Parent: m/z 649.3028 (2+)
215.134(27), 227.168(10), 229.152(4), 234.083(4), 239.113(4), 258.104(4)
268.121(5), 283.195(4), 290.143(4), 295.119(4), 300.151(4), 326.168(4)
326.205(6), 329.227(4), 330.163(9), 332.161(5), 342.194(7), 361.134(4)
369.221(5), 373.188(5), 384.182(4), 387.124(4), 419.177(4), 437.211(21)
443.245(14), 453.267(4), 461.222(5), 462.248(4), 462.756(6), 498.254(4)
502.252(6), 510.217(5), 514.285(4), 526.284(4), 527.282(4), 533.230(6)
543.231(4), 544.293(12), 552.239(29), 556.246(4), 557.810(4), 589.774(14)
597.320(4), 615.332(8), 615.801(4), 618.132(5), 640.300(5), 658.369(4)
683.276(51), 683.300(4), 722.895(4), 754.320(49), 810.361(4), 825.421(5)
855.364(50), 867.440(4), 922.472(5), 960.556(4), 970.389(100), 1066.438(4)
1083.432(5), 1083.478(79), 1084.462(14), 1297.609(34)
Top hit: TLLDTAMDFDR [99%]
Calculated mass: 1296.6020 Da
Cleavages seen: 8 of 10
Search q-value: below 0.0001
Order not fixed by the main ion series: T1-L2, D10-R11
Peak annotations: y2 = 290.143; y3 = 437.211; y4 = 552.239; y5 = 683.276; y6 = 754.320; y7 = 855.364; y8 = 970.389; y9 = 1083.478; b4 = 443.245; b5 = 544.293; b6 = 615.332; y7-18(2+) = 419.177; y9-17 = 1066.438; y9-18(2+) = 533.230; y10-18(2+) = 589.774; b5-18 = 526.284; b6-18 = 597.320; precursor-18(2+) = 640.300; precursor = 1297.609; int LDT = 330.163

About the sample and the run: Enzyme used for proteolysis: trypsin.